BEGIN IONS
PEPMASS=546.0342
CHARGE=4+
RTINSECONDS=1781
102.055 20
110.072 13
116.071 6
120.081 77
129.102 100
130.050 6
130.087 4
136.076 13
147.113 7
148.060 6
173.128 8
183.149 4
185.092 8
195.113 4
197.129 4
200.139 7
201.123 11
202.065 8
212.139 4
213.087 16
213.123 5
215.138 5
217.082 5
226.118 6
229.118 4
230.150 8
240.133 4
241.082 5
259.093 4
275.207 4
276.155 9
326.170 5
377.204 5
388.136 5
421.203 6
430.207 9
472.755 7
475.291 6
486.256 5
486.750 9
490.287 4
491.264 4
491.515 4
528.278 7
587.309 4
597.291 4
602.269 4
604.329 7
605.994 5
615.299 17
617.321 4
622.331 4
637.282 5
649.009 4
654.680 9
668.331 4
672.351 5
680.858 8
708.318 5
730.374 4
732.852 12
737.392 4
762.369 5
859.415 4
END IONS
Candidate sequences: {"KYETDAIQRTEELEEAKK": 0.99}
Modified residues: none | Monoisotopic mass: 2180.0961 Da | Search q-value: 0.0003 | Residues whose order the peaks leave open: K1-E3, T4-D5, Q8-E11, E15-A16
Assignments:
y1 147.113
y2 275.207
y4 475.291
y5 604.329
y11^2 680.858
y12^2 737.392
b3 421.203
b5 637.282
b6 708.318
b11^2 668.331
b12^2 732.852
y1-H2O 129.102
y1-NH3 130.087
y5-NH3 587.309
y11-NH3^2 672.351
immonium E 102.055
immonium Y 136.076
Probably co-isolated: KVEEEFPDLSKHNNHMAKVLTKE/5 at m/z 545.48, with y1 148.060, y2 276.155, y3 377.204, b4 486.256, y4 490.287, b5 615.299, b6 762.369, b7 859.415

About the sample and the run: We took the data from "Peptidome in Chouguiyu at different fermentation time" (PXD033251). Sample species: Siniperca chuatsi. Conditions of this sample: material: fermented fish (Chouguiyu); treatment: spontaneous fermentation; time: 8 days fermentation; extract: peptide extract (0.01 M HCl, ethanol deproteinised). The analysis was done without digesting the sample with a protease. Fragmentation by HCD; spectra measured on Q Exactive HF.